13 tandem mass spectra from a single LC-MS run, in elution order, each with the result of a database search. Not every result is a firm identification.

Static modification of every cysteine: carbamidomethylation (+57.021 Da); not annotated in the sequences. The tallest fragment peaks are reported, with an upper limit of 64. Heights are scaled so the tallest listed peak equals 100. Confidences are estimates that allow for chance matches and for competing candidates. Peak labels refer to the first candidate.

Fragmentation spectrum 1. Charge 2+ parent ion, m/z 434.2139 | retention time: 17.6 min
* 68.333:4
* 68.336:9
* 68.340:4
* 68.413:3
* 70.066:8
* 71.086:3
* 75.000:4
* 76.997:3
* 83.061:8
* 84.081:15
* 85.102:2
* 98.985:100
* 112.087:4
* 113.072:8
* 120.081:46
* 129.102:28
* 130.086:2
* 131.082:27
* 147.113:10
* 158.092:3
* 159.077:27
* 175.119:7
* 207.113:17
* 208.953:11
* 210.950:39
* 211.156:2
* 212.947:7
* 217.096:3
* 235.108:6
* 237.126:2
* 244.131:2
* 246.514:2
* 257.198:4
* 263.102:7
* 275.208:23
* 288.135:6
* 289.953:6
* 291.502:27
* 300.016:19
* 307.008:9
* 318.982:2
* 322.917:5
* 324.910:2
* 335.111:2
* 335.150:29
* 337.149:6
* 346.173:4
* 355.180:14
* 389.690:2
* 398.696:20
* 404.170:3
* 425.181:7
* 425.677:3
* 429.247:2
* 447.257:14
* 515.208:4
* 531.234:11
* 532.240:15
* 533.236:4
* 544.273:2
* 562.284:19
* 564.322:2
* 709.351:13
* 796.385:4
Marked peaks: 84.08 (immonium K-NH3); 120.08 (immonium F); 129.10 (y1-H2O); 130.09 (y1-NH3); 131.08 (a2); 147.11 (y1); 159.08 (b2); 257.20 (y2-H2O); 275.21 (y2); 288.14 (b3-H2O); 346.17 (y6-H2O 2+); 355.18 (y6 2+); 389.69 (y7-H2O 2+); 398.70 (y7 2+); 429.25 (y4-H2O); 447.26 (y4); 544.27 (y5-H2O); 562.28 (y5); 709.35 (y6); 796.39 (y7)
Candidate: ASFDGDKK
Certainty: high, 99%
Elemental formula: C37H58N10O14; Share of listed intensity explained: 40%; Bond coverage: 6 of 7; Protein: 6-phosphogluconate dehydrogenase, decarboxylating (gnd, Q931R3); Organism: Staphylococcus aureus; Measured neutral mass: 866.413 Da; Residues the ladder does not order: G5-D6

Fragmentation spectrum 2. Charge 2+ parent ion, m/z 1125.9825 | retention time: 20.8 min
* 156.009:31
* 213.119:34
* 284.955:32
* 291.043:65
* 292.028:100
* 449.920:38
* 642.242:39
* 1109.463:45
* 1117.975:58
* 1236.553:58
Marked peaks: 642.24 (b7); 1236.55 (y12)
Candidate: STHGGSDTSANSSGTAQSNNNTR
Certainty: low, 60%
Measured neutral mass: 2249.950 Da

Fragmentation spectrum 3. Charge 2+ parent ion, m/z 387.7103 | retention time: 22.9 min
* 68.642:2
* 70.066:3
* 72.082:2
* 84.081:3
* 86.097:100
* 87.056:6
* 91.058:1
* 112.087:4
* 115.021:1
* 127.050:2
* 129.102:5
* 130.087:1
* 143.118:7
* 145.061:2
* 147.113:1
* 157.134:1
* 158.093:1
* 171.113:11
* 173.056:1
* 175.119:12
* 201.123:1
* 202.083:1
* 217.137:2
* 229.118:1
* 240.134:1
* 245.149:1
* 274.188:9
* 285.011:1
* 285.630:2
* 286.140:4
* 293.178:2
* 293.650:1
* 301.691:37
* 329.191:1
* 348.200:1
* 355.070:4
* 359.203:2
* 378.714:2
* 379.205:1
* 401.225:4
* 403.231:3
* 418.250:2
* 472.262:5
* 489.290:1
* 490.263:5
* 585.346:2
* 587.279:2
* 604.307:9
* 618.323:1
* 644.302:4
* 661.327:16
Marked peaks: 72.08 (immonium V); 86.10 (immonium L/I); 87.06 (immonium N); 112.09 (immonium R-NH3); 143.12 (a2); 158.09 (y1-NH3); 171.11 (b2); 175.12 (y1); 201.12 (EV-CO internal); 202.08 (NS internal); 229.12 (EV internal); 274.19 (y2); 293.65 (y5-H2O 2+); 403.23 (y3); 490.26 (y4); 587.28 (y5-NH3); 604.31 (y5); 644.30 (y6-NH3); 661.33 (y6)
Candidate: LGNSEVR
Certainty: high, 99%
Elemental formula: C31H55N11O12; Share of listed intensity explained: 66%; Bond coverage: 6 of 6; Measured neutral mass: 773.406 Da; Residues the ladder does not order: none

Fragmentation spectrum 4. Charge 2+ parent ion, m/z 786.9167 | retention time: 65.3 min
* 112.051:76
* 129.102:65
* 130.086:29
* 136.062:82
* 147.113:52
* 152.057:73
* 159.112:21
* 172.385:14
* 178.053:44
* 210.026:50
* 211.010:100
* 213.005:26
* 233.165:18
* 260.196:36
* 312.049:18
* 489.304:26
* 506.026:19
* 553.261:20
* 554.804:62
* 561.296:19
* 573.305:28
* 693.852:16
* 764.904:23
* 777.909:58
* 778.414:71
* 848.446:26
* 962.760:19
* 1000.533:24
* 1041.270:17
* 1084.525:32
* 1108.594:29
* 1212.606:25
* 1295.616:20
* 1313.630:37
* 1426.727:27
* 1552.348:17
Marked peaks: 129.10 (y1-H2O); 130.09 (y1-NH3); 147.11 (y1); 159.11 (a2); 260.20 (y2); 489.30 (y5); 573.31 (b5); 777.91 (prec-H2O 2+); 778.41 (prec-NH3 2+); 1000.53 (y10); 1084.53 (b10); 1212.61 (b12); 1295.62 (b13-H2O); 1313.63 (b13); 1426.73 (b14)
Candidate: SVTERPEGVEAGTLK
Certainty: fairly high, 90%
Elemental formula: C66H113N19O25; Share of listed intensity explained: 42%; Bond coverage: 5 of 14; Measured neutral mass: 1571.819 Da; Residues the ladder does not order: S1-R5, P6-E10, A11-G12

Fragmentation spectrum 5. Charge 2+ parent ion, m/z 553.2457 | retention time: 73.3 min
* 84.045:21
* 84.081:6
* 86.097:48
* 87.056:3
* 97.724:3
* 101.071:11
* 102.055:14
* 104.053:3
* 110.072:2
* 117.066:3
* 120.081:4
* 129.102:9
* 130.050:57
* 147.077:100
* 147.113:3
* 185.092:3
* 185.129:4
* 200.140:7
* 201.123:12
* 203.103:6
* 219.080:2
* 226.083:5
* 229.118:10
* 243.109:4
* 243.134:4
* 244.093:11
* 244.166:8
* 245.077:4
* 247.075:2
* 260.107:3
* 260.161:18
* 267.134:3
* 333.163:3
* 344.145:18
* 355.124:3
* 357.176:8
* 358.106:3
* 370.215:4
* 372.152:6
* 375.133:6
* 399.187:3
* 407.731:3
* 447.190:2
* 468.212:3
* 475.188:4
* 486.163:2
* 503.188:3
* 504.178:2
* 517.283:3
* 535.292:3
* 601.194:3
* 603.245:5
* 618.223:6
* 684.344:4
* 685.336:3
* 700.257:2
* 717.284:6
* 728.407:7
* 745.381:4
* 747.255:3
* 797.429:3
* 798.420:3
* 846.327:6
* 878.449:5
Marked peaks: 84.05 (immonium E-H2O); 86.10 (immonium L/I); 87.06 (immonium N); 101.07 (immonium Q); 102.06 (immonium E); 104.05 (immonium M); 130.05 (y1-NH3); 147.08 (y1); 201.12 (a2); 219.08 (DM-CO internal); 226.08 (NE-H2O internal); 229.12 (b2); 243.11 (QN internal); 243.13 (y2-NH3); 244.09 (NE internal); 245.08 (ED internal); 247.08 (DM internal); 260.11 (MQ internal); 260.16 (y2); 344.15 (b3); 357.18 (NEL internal); 372.15 (QNE internal); 375.13 (DMQ internal); 447.19 (a4); 475.19 (b4); 504.18 (EDMQ internal); 603.25 (b5); 700.26 (b6-NH3); 717.28 (b6); 846.33 (b7)
Candidate: VEDMQNELQ
Certainty: high, 99%
Elemental formula: C44H72N12O19S; Share of listed intensity explained: 75%; Bond coverage: 7 of 8; Measured neutral mass: 1104.477 Da; Residues the ladder does not order: V1-E2

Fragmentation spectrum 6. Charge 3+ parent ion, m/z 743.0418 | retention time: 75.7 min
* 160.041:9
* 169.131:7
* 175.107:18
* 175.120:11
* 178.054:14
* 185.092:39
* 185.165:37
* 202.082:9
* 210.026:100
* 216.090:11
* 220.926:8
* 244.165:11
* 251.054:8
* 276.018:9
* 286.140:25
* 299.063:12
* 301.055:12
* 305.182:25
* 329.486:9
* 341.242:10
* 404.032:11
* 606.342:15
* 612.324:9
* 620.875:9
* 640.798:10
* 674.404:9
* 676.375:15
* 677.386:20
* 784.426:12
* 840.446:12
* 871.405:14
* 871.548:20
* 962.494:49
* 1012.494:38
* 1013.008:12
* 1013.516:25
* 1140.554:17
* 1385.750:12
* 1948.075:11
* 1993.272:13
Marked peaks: 175.11 (a2); 185.09 (b2-H2O); 286.14 (b3-H2O); 305.18 (y3); 606.34 (y6); 677.39 (y7); 840.45 (y8); 962.49 (y18 2+); 1012.49 (y10); 1013.01 (y19 2+); 1013.52 (y19 2+ M+1); 1140.55 (y11)
Candidate: TTTPSKLTQEQGDYATTVSAK
Certainty: fairly high, 90%
Elemental formula: C94H155N25O37; Share of listed intensity explained: 41%; Bond coverage: 8 of 20; Measured neutral mass: 2226.104 Da; Residues the ladder does not order: P4-E10, G12-D13, T16-V18, S19-K21

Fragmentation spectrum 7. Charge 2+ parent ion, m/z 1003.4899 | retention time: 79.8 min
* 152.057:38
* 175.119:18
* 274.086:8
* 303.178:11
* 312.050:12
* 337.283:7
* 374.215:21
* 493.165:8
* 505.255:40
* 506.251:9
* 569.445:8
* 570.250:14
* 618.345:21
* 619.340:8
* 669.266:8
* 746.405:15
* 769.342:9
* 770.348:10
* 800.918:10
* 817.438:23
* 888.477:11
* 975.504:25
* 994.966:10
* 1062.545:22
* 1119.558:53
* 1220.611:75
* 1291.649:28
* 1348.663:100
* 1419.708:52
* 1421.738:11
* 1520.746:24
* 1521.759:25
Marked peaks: 175.12 (y1); 303.18 (y2); 374.22 (y3); 505.26 (y4); 570.25 (b6-NH3); 618.35 (y5); 746.41 (y6); 769.34 (b9-NH3); 817.44 (y7); 888.48 (y8); 975.50 (y9); 994.97 (prec-NH3 2+); 1062.55 (y10); 1119.56 (y11); 1220.61 (y12); 1291.65 (y13); 1348.66 (y14); 1419.71 (y15); 1520.75 (y16); 1521.76 (y16 M+1)
Candidate: LSNGNTAGATGSSAAQIMAQR
Certainty: high, 99%
Elemental formula: C79H136N28O31S; Share of listed intensity explained: 81%; Bond coverage: 16 of 20; Measured neutral mass: 2004.965 Da; Residues the ladder does not order: L1-N5

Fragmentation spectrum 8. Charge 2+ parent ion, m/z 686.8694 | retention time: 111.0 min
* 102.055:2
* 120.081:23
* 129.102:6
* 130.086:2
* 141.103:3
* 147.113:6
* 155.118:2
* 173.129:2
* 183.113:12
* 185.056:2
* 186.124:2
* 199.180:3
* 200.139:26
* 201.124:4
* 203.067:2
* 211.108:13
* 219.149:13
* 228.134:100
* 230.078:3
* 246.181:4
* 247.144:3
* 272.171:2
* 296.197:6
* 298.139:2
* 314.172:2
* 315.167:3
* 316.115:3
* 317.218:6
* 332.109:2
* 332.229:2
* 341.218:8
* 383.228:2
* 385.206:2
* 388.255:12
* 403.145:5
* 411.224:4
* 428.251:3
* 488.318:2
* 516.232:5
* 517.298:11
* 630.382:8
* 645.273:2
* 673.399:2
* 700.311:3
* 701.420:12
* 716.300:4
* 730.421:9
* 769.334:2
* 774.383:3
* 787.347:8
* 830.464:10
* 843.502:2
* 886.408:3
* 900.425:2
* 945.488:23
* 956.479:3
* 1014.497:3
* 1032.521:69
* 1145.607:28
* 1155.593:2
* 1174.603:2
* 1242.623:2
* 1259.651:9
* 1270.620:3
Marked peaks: 102.06 (immonium E); 129.10 (y1-H2O); 130.09 (y1-NH3); 147.11 (y1); 173.13 (IS-CO internal); 183.11 (IS-H2O internal); 185.06 (SD-H2O internal); 200.14 (a2); 201.12 (IS internal); 203.07 (SD internal); 211.11 (b2-NH3); 228.13 (b2); 246.18 (y2); 314.17 (EAI internal); 315.17 (NIS internal); 316.12 (DEA internal); 317.22 (y3); 332.11 (SDE internal); 341.22 (b3); 385.21 (AIEA internal); 388.26 (y4); 403.15 (SDEA internal); 411.22 (b4-NH3); 428.25 (b4); 517.30 (y5); 630.38 (y6); 701.42 (y7); 830.46 (y8); 945.49 (y9); 1032.52 (y10); 1145.61 (y11); 1242.62 (y12-NH3); 1259.65 (y12)
Candidate: INISDEAIEAAVK
Certainty: high, 99%
Elemental formula: C59H101N15O22; Share of listed intensity explained: 76%; Bond coverage: 12 of 12; Protein: ATP-dependent Clp protease ATP-binding subunit ClpC (clpC, Q99W78); Organism: Staphylococcus aureus; Measured neutral mass: 1371.724 Da; Residues the ladder does not order: none

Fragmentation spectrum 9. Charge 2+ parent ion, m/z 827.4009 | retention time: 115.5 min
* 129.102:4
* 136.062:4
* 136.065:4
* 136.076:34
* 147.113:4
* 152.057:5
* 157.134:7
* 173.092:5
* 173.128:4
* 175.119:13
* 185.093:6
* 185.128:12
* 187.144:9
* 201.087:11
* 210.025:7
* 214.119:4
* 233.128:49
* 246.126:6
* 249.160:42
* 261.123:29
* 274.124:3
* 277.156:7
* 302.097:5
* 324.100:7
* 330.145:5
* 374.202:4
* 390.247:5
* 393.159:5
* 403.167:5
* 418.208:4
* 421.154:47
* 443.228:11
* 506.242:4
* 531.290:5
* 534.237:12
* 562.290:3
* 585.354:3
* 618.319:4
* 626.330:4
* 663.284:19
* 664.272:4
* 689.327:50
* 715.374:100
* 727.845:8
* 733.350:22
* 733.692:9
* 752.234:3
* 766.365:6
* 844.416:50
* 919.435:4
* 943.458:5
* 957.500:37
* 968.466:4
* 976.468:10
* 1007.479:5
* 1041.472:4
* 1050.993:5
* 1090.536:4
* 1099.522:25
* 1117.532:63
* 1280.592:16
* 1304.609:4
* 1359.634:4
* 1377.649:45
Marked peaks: 136.08 (immonium Y); 175.12 (y1); 185.09 (PS internal); 233.13 (PY-CO internal); 246.13 (CI-CO internal); 249.16 (a2); 261.12 (PY internal); 274.12 (CI internal); 277.16 (b2); 324.10 (YC internal); 403.17 (CIE internal); 418.21 (y4); 421.15 (PYC internal); 531.29 (y5); 534.24 (IPYC internal); 618.32 (y6); 663.28 (PYCIE internal); 689.33 (y12 2+); 715.37 (y7); 844.42 (y8); 957.50 (y9); 1099.52 (y10-H2O); 1117.53 (y10); 1280.59 (y11); 1359.63 (y12-H2O); 1377.65 (y12)
Candidate: YIPYCIEPSLGADR
Certainty: high, 99%
Elemental formula: C74H112N18O23S; Share of listed intensity explained: 75%; Bond coverage: 10 of 13; Protein: Glycine--tRNA ligase (glyQS, P67034); Organism: Staphylococcus aureus; Measured neutral mass: 1652.787 Da; Residues the ladder does not order: Y1-I2, G11-D13

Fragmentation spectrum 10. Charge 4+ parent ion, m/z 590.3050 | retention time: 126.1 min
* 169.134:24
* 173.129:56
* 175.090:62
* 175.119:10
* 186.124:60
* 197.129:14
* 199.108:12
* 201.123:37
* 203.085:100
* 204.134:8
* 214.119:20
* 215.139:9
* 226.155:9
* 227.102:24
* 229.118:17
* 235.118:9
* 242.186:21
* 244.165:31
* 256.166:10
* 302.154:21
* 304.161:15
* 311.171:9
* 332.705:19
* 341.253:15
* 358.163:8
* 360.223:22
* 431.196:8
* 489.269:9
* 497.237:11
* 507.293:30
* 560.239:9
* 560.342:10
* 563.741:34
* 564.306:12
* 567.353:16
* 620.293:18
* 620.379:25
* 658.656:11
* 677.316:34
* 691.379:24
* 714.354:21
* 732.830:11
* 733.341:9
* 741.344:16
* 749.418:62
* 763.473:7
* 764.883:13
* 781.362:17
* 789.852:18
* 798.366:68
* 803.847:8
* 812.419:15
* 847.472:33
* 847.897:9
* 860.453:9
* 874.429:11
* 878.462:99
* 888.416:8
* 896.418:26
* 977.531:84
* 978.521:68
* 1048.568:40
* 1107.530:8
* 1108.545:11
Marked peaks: 175.12 (y1); 235.12 (y5 3+); 242.19 (b2); 304.16 (y2); 311.17 (PVN internal); 332.71 (b6 2+); 341.25 (b3); 567.35 (b5); 620.29 (y9 2+); 677.32 (y10 2+); 732.83 (y11-NH3 2+); 741.34 (y11 2+); 763.47 (b7); 789.85 (y12-NH3 2+); 798.37 (y12 2+); 847.90 (y13 2+); 896.42 (y14 2+)
Candidate: LKVPEPVNQNIYEMNREER
Certainty: high, 99%
Elemental formula: C101H164N30O33S; Share of listed intensity explained: 21%; Bond coverage: 11 of 18; Measured neutral mass: 2357.191 Da; Residues the ladder does not order: L1-K2, P4-E5, I11-M14, N15-E17

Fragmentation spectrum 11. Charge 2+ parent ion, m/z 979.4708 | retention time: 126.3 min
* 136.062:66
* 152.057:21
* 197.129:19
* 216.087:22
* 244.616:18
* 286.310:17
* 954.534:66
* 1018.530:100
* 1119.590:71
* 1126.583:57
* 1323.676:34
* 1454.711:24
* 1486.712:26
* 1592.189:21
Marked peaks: 954.53 (y10-CH4SO); 1018.53 (y10); 1119.59 (y11); 1323.68 (y13); 1454.71 (y14)
Candidate: SIDTSMGFTPLAGVTM[Oxidation]GTR
Certainty: low, 60%
Measured neutral mass: 1956.927 Da

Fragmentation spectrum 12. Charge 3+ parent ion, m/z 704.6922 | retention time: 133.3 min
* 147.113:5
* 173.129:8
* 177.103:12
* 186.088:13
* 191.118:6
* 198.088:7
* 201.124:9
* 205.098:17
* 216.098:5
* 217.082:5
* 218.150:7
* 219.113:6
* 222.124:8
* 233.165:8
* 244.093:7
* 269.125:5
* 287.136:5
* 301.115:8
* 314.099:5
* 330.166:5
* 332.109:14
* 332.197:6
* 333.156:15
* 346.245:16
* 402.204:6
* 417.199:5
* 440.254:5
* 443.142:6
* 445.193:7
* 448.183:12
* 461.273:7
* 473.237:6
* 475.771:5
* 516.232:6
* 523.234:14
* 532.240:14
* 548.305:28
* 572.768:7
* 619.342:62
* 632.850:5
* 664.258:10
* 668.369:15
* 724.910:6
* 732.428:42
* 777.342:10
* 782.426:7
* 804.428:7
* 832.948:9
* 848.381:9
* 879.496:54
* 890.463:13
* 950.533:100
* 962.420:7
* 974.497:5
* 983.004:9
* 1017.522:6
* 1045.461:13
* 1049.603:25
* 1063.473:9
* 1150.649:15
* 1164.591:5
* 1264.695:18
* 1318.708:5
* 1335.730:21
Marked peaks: 147.11 (y1); 177.10 (a2); 186.09 (GQ internal); 191.12 (AF-CO internal); 198.09 (NT-H2O internal); 201.12 (y2-NH3); 205.10 (b2); 216.10 (NT internal); 217.08 (DT internal); 218.15 (y2); 219.11 (AF internal); 244.09 (QD internal); 269.13 (ANT-H2O internal); 287.14 (ANT internal); 301.12 (GQD internal); 314.10 (DTD-H2O internal); 330.17 (TDI internal); 332.11 (DTD internal); 332.20 (AFL internal); 333.16 (b3); 346.25 (y3); 440.25 (y8 2+); 445.19 (DTDI internal); 448.18 (b4); 461.27 (y4); 475.77 (y9 2+); 548.31 (y5); 619.34 (y6); 632.85 (y12 2+); 664.26 (b6); 668.37 (y13 2+); 724.91 (y14 2+); 732.43 (y7); 777.34 (b7); 782.43 (y15 2+); 832.95 (y16 2+); 848.38 (b8); 879.50 (y8); 890.46 (y17 2+); 950.53 (y9); 962.42 (b9); 974.50 (y19-NH3 2+); 983.00 (y19 2+); 1045.46 (b10-H2O); 1049.60 (y10); 1063.47 (b10); 1150.65 (y11); 1264.70 (y12); 1318.71 (y13-NH3); 1335.73 (y13)
Candidate: FGQDTDIANTVAFLASDKAK
Certainty: high, 99%
Elemental formula: C93H146N24O32; Share of listed intensity explained: 87%; Bond coverage: 19 of 19; Protein: 3-oxoacyl-[acyl-carrier-protein] reductase FabG (fabG, P0A0H9); Organism: Staphylococcus aureus; Measured neutral mass: 2111.055 Da; Residues the ladder does not order: none

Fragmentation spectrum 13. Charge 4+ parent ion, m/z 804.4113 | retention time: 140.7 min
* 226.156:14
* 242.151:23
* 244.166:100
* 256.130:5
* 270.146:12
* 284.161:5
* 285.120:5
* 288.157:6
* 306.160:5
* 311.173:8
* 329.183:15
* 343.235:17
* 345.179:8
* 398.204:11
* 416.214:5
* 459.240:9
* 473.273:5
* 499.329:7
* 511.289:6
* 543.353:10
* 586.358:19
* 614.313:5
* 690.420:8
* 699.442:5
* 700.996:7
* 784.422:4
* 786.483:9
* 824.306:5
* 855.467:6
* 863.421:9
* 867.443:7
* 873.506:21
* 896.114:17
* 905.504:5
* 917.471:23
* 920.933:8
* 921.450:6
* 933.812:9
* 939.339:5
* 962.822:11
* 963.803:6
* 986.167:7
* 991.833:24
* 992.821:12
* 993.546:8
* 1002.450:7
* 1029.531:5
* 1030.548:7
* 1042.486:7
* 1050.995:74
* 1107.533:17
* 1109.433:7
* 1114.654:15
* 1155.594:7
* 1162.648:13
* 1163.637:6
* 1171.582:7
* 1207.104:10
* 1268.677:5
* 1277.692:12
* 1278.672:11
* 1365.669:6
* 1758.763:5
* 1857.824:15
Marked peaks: 226.16 (y2-H2O); 242.15 (b3); 244.17 (y2); 270.15 (LSS-H2O internal); 288.16 (LSS internal); 311.17 (b4-H2O); 329.18 (b4); 343.24 (y3); 345.18 (SSVA internal); 398.20 (b5-H2O); 416.21 (b5); 511.29 (b6-H2O); 543.35 (y5); 690.42 (y6); 701.00 (y18 3+); 784.42 (b9-H2O); 824.31 (PYDCCK internal); 855.47 (b10-H2O); 863.42 (y15 2+); 896.11 (y24 3+); 905.50 (y8); 920.93 (y16 2+); 933.81 (y25 3+); 962.82 (y26 3+); 991.83 (y27 3+); 1029.53 (y28 3+); 1042.49 (y18-NH3 2+); 1051.00 (y18 2+); 1107.53 (y19 2+); 1114.65 (b12); 1162.65 (y11); 1171.58 (y20 2+); 1207.10 (y21 2+); 1277.69 (y12)
Candidate: GALSSLSSVAKIPYDCCKDGISNTFSIVPK
Certainty: high, 99%
Elemental formula: C140H228N36O46S2; Share of listed intensity explained: 67%; Bond coverage: 18 of 29; Protein: Formate acetyltransferase (pflB, Q99WZ7); Organism: Staphylococcus aureus; Measured neutral mass: 3213.616 Da; Residues the ladder does not order: G1-A2, S7-V9, P13-Y14, C16-K18, G20-S22, N23-T24, S26-I27, P29-K30

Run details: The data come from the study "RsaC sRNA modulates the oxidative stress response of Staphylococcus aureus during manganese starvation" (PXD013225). Species of origin: Staphylococcus aureus. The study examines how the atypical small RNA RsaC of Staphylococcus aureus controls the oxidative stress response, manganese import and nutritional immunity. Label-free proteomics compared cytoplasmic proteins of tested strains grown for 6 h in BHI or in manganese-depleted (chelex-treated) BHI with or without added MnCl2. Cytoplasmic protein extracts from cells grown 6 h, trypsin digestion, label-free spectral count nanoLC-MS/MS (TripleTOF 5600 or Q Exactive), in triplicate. Experimental condition: material: cytoplasmic proteins; method: label-free nanoLC-MS/MS. The protease here was trypsin.